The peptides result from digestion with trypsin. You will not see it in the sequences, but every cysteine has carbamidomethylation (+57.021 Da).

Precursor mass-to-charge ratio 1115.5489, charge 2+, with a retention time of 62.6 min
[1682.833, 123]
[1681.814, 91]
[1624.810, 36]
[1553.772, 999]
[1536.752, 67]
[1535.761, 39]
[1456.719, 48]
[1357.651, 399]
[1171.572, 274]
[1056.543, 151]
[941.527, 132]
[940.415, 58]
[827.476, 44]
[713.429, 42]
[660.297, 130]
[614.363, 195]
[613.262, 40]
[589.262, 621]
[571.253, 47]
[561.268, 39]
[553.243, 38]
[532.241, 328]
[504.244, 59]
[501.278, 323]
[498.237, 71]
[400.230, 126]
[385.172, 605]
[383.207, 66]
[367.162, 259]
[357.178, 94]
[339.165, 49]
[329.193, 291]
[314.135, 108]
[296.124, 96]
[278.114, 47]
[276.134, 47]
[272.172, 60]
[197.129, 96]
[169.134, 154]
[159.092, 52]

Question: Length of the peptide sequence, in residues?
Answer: Its length is 21 residues.

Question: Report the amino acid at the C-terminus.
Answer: Arginine (R).

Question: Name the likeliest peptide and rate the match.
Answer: {"QTTAFGAPVWDDNNVITAGPR": "99%"}

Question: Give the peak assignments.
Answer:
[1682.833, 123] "?"
[1681.814, 91] "?"
[1624.810, 36] "y15"
[1553.772, 999] "y14"
[1536.752, 67] "y14-NH3"
[1535.761, 39] "y14-H2O"
[1456.719, 48] "y13"
[1357.651, 399] "y12"
[1171.572, 274] "y11"
[1056.543, 151] "y10"
[941.527, 132] "?"
[940.415, 58] "?"
[827.476, 44] "y8"
[713.429, 42] "y7"
[660.297, 130] "b7-NH3"
[614.363, 195] "y6"
[613.262, 40] "PVWDD internal"
[589.262, 621] "b6-NH3"
[571.253, 47] "?"
[561.268, 39] "?"
[553.243, 38] "?"
[532.241, 328] "b5-NH3"
[504.244, 59] "?"
[501.278, 323] "y5"
[498.237, 71] "PVWD internal"
[400.230, 126] "y4"
[385.172, 605] "b4-NH3"
[383.207, 66] "y4-NH3"
[367.162, 259] "?"
[357.178, 94] "?"
[339.165, 49] "?"
[329.193, 291] "y3"
[314.135, 108] "b3-NH3"
[296.124, 96] "?"
[278.114, 47] "?"
[276.134, 47] "AFG internal"
[272.172, 60] "y2"
[197.129, 96] "PV internal"
[169.134, 154] "PV-CO internal"
[159.092, 52] "immonium W"

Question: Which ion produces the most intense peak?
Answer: The signal at m/z 1553.772 is annotated y14: the last 14 residues (PVWDDNNVITAGPR), charge 1+.

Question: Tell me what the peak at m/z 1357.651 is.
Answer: Ion: y12. m/z: 1357.651. Corresponds to the last 12 residues (WDDNNVITAGPR), charge 1+.

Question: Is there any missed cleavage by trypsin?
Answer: It has none.